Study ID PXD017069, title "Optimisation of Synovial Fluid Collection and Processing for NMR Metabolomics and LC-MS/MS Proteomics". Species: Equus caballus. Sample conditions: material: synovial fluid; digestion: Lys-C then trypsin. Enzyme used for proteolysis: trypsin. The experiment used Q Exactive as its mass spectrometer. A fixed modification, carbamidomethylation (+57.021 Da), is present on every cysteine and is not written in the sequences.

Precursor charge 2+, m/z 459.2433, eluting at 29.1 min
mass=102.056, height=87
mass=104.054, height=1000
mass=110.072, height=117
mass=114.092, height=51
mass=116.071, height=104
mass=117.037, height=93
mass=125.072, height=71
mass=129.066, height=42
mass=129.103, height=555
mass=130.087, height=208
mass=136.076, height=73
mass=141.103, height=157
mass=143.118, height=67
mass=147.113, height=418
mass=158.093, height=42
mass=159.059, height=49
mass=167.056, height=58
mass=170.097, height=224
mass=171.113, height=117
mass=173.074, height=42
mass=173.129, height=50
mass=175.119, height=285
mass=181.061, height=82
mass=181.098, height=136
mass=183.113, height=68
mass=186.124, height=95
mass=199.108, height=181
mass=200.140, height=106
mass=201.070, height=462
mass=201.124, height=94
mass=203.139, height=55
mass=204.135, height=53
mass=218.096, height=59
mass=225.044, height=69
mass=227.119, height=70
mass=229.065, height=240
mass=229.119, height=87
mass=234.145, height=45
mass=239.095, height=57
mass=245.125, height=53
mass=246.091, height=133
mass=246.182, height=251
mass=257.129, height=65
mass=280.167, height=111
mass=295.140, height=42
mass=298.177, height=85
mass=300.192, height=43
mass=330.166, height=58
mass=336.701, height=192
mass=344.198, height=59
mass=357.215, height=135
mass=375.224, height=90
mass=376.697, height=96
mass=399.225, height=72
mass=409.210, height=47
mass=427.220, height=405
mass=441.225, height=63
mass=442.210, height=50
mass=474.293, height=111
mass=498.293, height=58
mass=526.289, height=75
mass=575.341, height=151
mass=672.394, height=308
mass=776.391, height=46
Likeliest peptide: MNPTVEVK
ID confidence: high
Other possibilities: -
Calculated mass: 916.4688 Da
Error: +3.5 ppm
Cleavages seen: 6 of 7
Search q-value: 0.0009
Precursor neutral mass: 916.472 Da
Order not fixed by the main ion series: M1-N2
Peak labels:
mass=102.056, height=87 = immonium E
mass=104.054, height=1000 = immonium M
mass=110.072, height=117 = none
mass=114.092, height=51 = none
mass=116.071, height=104 = none
mass=117.037, height=93 = none
mass=125.072, height=71 = none
mass=129.066, height=42 = none
mass=129.103, height=555 = y1-H2O
mass=130.087, height=208 = y1-NH3
mass=136.076, height=73 = none
mass=141.103, height=157 = none
mass=143.118, height=67 = none
mass=147.113, height=418 = y1
mass=158.093, height=42 = none
mass=159.059, height=49 = none
mass=167.056, height=58 = none
mass=170.097, height=224 = none
mass=171.113, height=117 = none
mass=173.074, height=42 = none
mass=173.129, height=50 = none
mass=175.119, height=285 = none
mass=181.061, height=82 = none
mass=181.098, height=136 = none
mass=183.113, height=68 = none
mass=186.124, height=95 = none
mass=199.108, height=181 = none
mass=200.140, height=106 = none
mass=201.070, height=462 = none
mass=201.124, height=94 = none
mass=203.139, height=55 = none
mass=204.135, height=53 = none
mass=218.096, height=59 = a2
mass=225.044, height=69 = none
mass=227.119, height=70 = none
mass=229.065, height=240 = b2-NH3
mass=229.119, height=87 = none
mass=234.145, height=45 = none
mass=239.095, height=57 = none
mass=245.125, height=53 = none
mass=246.091, height=133 = b2
mass=246.182, height=251 = y2
mass=257.129, height=65 = none
mass=280.167, height=111 = internal PTV-H2O
mass=295.140, height=42 = none
mass=298.177, height=85 = internal PTV
mass=300.192, height=43 = none
mass=330.166, height=58 = internal TVE
mass=336.701, height=192 = y6^2
mass=344.198, height=59 = none
mass=357.215, height=135 = y3-H2O
mass=375.224, height=90 = y3
mass=376.697, height=96 = none
mass=399.225, height=72 = none
mass=409.210, height=47 = none
mass=427.220, height=405 = internal PTVE
mass=441.225, height=63 = none
mass=442.210, height=50 = none
mass=474.293, height=111 = y4
mass=498.293, height=58 = none
mass=526.289, height=75 = internal PTVEV
mass=575.341, height=151 = y5
mass=672.394, height=308 = y6
mass=776.391, height=46 = none